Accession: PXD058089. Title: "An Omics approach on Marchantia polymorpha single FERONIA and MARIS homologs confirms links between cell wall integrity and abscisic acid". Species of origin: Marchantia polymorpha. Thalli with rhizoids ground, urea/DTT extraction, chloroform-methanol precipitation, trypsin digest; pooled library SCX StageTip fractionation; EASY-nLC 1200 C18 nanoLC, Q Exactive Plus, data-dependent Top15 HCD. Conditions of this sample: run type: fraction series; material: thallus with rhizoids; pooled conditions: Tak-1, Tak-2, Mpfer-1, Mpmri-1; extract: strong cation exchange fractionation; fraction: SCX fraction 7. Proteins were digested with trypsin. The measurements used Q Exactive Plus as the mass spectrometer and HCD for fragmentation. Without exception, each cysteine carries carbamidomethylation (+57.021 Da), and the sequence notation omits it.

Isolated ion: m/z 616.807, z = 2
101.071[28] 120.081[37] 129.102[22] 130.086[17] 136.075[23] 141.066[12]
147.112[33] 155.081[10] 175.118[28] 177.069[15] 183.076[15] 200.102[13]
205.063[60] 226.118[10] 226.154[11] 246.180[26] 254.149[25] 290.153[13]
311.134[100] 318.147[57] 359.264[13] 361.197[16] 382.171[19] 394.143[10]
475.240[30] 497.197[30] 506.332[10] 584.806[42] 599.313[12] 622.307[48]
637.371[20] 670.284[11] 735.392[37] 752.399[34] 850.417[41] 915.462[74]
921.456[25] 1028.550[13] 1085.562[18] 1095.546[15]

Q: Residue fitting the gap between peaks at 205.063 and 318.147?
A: The observed gap, 113.084, agrees with the residue mass of leucine or isoleucine (L/I), 113.084.

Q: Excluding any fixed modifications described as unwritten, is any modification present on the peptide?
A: Yes. To report: oxidation on M1.

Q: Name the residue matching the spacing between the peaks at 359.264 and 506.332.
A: The match is phenylalanine (F): gap 147.068, residue mass 147.068.

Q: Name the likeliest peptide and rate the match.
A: M(+15.99)GLYDMFLVK
Posterior probability: 99%

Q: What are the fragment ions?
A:
120.08: imm. F
129.10: y(1)-H2O
130.09: y(1)-NH3
136.08: imm. Y
141.07: b(2)-CH4SO
147.11: y(1)
177.07: a(2)
205.06: b(2)
246.18: y(2)
254.15: b(3)-CH4SO
290.15: a(3)
318.15: b(3)
359.26: y(3)
394.14: DMF internal
506.33: y(4)
584.81: parent-CH4SO++
637.37: y(5)
752.40: y(6)
915.46: y(7)
1028.55: y(8)
1085.56: y(9)